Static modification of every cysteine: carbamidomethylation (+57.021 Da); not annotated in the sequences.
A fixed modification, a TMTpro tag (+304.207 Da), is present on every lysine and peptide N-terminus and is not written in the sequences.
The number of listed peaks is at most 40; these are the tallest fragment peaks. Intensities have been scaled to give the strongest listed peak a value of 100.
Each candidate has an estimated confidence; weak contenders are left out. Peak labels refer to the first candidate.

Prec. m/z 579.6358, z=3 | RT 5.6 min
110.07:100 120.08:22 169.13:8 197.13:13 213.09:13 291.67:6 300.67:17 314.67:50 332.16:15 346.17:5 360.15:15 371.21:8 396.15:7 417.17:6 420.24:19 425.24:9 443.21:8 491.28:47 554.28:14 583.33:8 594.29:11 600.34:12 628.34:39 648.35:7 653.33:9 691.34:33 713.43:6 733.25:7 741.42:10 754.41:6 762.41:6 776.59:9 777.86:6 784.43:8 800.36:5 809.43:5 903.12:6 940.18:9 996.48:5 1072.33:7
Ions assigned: 110.07: H immonium, 169.13: int(PV-CO), 197.13: int(PV), 314.67: b3(2+), 371.21: b4(2+), 396.15: int(EEH), 420.24: b1, 425.24: int(PVVE), 443.21: y4, 491.28: b2, 554.28: int(PVVEE), 583.33: b8(2+), 600.34: a3, 628.34: b3, 691.34: int(PVVEEH), 713.43: a4, 741.42: b4, 800.36: y7, 996.48: y9
Match: DAHIPVVEEHVMG
Reliability: 99%
Other contenders: n/a
Mods: only the fixed ones
Chemical formula: C70[13C]7H122N18[15N]2O23S
Precursor error: -1.9 ppm
Intensity explained: 67%
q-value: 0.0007
Species: Homo sapiens
Order taken from the database: P5-V6, V7-E8, H10-G13

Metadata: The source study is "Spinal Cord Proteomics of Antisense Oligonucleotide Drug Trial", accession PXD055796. Sample source (organism): Homo sapiens. The sample: run type: fraction series; material: spinal cord tissue; extract: high-pH reversed-phase peptide fraction; fraction: 49. Peptides were generated by digestion with trypsin. MS instrument: Orbitrap Astral | fragmentation: HCD.